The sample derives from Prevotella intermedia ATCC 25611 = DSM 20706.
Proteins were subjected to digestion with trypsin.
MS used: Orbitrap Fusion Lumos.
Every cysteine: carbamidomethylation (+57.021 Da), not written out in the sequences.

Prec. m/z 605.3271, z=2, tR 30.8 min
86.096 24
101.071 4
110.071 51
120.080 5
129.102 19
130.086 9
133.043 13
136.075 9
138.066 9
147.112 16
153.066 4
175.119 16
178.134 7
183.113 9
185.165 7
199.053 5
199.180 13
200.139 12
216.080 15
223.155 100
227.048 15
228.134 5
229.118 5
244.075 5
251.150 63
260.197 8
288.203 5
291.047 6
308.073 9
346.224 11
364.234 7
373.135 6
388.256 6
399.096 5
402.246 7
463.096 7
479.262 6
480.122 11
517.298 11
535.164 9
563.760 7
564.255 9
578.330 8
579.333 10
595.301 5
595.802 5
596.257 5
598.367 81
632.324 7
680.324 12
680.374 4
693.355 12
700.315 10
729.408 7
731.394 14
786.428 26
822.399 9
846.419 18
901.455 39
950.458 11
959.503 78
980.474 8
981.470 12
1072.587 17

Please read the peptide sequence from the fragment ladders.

A neutral mass of 1208.640 Da follows from the precursor at m/z 605.3271 with charge 2+.

y ladder from the C-terminus, baseline water + proton = 19.018:
y1 147.112: +128.094 = K
y2 260.197: +113.085 = L/I
y3 388.256: +128.059 = Q
y4 517.298: +129.042 = E
y5 632.324: +115.026 = D
y6 731.394: +99.070 = V
y7 846.419: +115.025 = D
y8 959.503: +113.084 = L/I
y9 1072.587: +113.084 = L/I
Going from the last y ion to the whole peptide (MH+): 137.06 = H

Take a proton (1.007) as the start and read the b series from the N-terminus:
b2 251.150: +250.143 = a gap that could be H + L/I
b3 364.234: +113.084 = L/I
b4 479.262: +115.028 = D
b5 578.330: +99.068 = V
b6 693.355: +115.025 = D
b7 822.399: +129.044 = E
b8 950.458: +128.059 = Q
From the last b ion up to MH+ less water: 241.18 = a gap that could be K + L/I

HIIDVDEQLK is the matched peptide, and its calculated mass is 1208.640 Da. Note that the steps do not separate L from I.

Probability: 99%
Ion assignments: a2 at 223.155 | y8 at 959.503 | b2 at 251.150 | imm. H at 110.071 | imm. L/I at 86.096 | y1-H2O at 129.102 | y7 at 846.419 | y9 at 1072.587 | y1 at 147.112 | y6 at 731.394 | b6 at 693.355 | y4 at 517.298 | b3-H2O at 346.224 | b8 at 950.458 | b7 at 822.399 | y1-NH3 at 130.086 | y2 at 260.197 | b5 at 578.330 | b3 at 364.234 | y5 at 632.324 | b4 at 479.262 | y3 at 388.256 | int(DEQ) at 373.135 | int(ID) at 229.118 | imm. Q at 101.071
Apparently also in the isolation window: CM(ox)DGMPVNIR/2 at m/z 604.76, with y1 at 175.119 | y2 at 288.203 | b2 at 308.073 | y3 at 402.246 | b4 at 480.122 | y5 at 598.367 | y6 at 729.408 | y7 at 786.428 | y8 at 901.455